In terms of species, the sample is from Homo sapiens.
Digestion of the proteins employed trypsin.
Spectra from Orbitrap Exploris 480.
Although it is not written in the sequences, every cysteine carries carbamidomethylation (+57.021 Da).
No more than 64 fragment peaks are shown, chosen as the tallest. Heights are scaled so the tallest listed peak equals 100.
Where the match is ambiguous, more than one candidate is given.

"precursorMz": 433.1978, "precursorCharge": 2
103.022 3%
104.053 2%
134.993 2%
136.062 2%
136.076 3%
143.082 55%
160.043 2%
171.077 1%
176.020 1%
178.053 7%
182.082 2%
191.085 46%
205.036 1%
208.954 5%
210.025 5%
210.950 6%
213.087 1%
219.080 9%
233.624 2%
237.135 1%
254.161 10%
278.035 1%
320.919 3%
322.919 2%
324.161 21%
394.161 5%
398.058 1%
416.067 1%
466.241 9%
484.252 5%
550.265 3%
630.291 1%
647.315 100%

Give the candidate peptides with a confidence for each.
SMPRPDY 0.90

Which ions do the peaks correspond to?
mz,ion
104.053,immonium M
136.076,immonium Y
182.082,y1+
191.085,a2+
213.087,int PD
219.080,b2+
254.161,int PR
324.161,y5++
394.161,y3+
466.241,int PRPD
550.265,y4+
630.291,y5-NH3+
647.315,y5+

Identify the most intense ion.
Peak at m/z 647.315, assigned y5+: the last 5 residues (PRPDY), charge 1+.

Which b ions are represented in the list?
b2.

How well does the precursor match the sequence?
From the calculated m/z, 433.1973, an error of +1.2 ppm follows.